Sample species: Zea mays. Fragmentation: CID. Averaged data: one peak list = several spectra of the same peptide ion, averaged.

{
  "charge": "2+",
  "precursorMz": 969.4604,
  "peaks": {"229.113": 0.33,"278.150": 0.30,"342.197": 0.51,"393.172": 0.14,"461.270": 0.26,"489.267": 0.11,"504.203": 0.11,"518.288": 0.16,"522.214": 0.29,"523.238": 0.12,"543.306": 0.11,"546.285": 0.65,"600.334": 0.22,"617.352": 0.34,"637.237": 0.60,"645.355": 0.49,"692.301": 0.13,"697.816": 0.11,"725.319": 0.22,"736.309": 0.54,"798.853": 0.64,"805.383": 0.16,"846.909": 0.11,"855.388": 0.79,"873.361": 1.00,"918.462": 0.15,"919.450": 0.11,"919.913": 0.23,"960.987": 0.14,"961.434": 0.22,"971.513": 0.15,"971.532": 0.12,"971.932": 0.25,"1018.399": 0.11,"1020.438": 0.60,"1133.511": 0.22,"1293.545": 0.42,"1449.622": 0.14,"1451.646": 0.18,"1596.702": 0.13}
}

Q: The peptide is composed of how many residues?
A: It has 16 residues.

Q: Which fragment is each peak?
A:
278.150: y2
393.172: y3
522.214: y4
637.237: y5
736.309: y6
873.361: y7
1020.438: y8
1133.511: y9
1293.545: y10
1449.622: y12
725.319: y12++
1596.702: y13
798.853: y13++
855.388: y14++
919.913: y15++
229.113: b2
342.197: b3
489.267: b4
546.285: b5
645.355: b6
805.383: b7
918.462: b8
504.203: y4-H2O
461.270: a4
518.288: a5
617.352: a6
919.450: b8 isotope

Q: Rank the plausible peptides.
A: VELFGVC[Carbamidomethyl]IFHVDEDMK [99%]

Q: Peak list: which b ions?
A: b2, b3, b4, b5, b6, b7 and b8.